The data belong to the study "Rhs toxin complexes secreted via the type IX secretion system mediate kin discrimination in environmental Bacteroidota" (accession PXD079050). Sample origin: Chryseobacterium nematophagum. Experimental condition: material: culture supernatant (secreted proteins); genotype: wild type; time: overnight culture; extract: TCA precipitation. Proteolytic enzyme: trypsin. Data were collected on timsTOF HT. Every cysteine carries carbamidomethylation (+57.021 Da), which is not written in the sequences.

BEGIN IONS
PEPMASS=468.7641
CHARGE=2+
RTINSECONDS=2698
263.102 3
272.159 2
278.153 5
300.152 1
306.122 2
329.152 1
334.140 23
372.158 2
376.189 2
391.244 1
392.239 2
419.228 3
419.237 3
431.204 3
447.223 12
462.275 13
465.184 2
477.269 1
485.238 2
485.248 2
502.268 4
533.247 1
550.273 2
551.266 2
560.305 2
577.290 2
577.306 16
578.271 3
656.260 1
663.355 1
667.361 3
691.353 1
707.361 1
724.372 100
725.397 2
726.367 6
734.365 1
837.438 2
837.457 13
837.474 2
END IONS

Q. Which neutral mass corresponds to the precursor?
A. Multiplying (m/z − 1.00728) by 2 gives a neutral mass of 935.514 Da.

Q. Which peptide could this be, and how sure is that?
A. VIFDALMK (99%)

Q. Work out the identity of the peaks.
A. y6 = 724.372, FDA internal = 334.140, y5 = 577.306, y7 = 837.457, y4 = 462.275, IFDA internal = 447.223, y2 = 278.153, FD internal = 263.102, y7 2+ = 419.228, IFD internal = 376.189, y3 = 391.244

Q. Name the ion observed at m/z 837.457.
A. The signal at m/z 837.457 corresponds to y7, namely the last 7 residues (IFDALMK), charge 1+.

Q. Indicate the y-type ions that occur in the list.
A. y2, y3, y4, y5, y6 and y7.

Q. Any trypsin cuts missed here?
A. No site was missed.